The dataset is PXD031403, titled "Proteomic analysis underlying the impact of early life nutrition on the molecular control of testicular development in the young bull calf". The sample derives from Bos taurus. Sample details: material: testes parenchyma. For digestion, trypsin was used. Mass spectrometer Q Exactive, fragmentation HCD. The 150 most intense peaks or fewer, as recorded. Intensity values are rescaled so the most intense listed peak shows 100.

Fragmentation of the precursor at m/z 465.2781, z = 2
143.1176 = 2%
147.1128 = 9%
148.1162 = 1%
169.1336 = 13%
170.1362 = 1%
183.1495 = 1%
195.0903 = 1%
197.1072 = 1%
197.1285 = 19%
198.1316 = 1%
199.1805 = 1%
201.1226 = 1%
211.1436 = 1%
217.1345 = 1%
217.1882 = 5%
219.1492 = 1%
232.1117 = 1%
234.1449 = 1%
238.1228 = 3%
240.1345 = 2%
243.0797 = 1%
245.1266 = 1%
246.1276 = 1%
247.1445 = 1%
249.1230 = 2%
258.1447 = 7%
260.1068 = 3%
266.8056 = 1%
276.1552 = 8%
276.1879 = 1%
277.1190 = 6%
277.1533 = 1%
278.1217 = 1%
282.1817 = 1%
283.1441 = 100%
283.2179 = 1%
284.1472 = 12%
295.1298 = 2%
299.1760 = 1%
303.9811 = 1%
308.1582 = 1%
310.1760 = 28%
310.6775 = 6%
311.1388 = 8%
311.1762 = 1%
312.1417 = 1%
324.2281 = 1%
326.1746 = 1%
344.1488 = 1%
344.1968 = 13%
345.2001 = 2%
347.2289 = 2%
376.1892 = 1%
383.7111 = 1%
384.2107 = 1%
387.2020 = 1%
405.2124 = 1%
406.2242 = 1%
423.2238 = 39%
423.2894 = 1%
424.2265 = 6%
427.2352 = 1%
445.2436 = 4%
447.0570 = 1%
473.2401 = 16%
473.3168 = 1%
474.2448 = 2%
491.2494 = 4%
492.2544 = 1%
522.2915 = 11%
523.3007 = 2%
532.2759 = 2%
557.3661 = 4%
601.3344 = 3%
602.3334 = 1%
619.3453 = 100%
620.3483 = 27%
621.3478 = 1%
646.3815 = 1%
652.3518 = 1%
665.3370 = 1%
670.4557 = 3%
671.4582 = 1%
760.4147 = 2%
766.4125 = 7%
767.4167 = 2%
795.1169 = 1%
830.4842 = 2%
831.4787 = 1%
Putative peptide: VC[Carbamidomethyl]LPIISK
Reliability: 0.90
Mods: carbamidomethylation on C2
Mass error: +0.1 ppm
Intensity explained: 5%
Taxon: Bos taurus
Fragment ions: 147.1128 y1, 148.1162 y1 M+1, 232.1117 a2, 234.1449 y2, 260.1068 b2, 347.2289 y3, 557.3661 y5, 670.4557 y6, 671.4582 y6 M+1, 830.4842 y7
Apparently also in the isolation window: YFPVFEK (2+), giving 276.1552 y2, 311.1388 b2, 423.2238 y3, 522.2915 y4, 619.3453 y5, 766.4125 y6